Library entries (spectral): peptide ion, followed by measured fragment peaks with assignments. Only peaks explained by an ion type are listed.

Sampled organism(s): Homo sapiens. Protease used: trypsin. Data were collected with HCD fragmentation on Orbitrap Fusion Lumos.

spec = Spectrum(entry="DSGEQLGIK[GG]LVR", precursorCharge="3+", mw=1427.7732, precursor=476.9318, ions={159.077: (7, "int. GE-CO"), 175.071: (55, "a2"), 175.119: (29, "y1"), 185.055: (10, "b2-H2O"), 185.164: (5, "int. LV-CO"), 187.071: (13, "int. GE"), 203.067: (17, "b2"), 213.160: (6, "int. LV"), 242.076: (10, "b3-H2O"), 274.188: (19, "y2"), 315.130: (32, "int. GEQ"), 315.208: (9, "y4 2+"), 371.752: (9, "y5 2+"), 387.272: (28, "y3"), 400.264: (14, "y6 2+"), 455.298: (7, "int. K[GG]LV"), 629.410: (48, "y4"), 742.497: (14, "y5"), 799.516: (100, "y6"), 912.596: (32, "y7"), 1040.646: (10, "y8")})
Match confidence: 0.99

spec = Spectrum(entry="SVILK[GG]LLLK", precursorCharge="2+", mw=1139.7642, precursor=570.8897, ions={129.102: (7, "y1-H2O"), 130.086: (7, "y1-NH3"), 147.113: (20, "y1"), 159.113: (100, "a2"), 187.108: (55, "b2"), 199.180: (14, "int. IL-CO"), 227.175: (11, "int. IL"), 242.187: (3, "y2-H2O"), 260.197: (22, "y2"), 300.192: (26, "b3"), 328.235: (2, "int. LK[GG]-CO"), 356.230: (6, "int. LK[GG]"), 373.281: (10, "y3"), 413.273: (3, "b4"), 421.299: (8, "y6 2+"), 469.314: (21, "int. ILK[GG]"), 477.840: (26, "y7 2+"), 486.366: (20, "y4"), 582.398: (22, "int. ILK[GG]L"), 655.418: (3, "b5"), 728.503: (62, "y5"), 768.504: (4, "b6"), 841.586: (94, "y6"), 881.580: (6, "b7"), 954.668: (99, "y7"), 994.661: (2, "b8")})
Match confidence: 0.99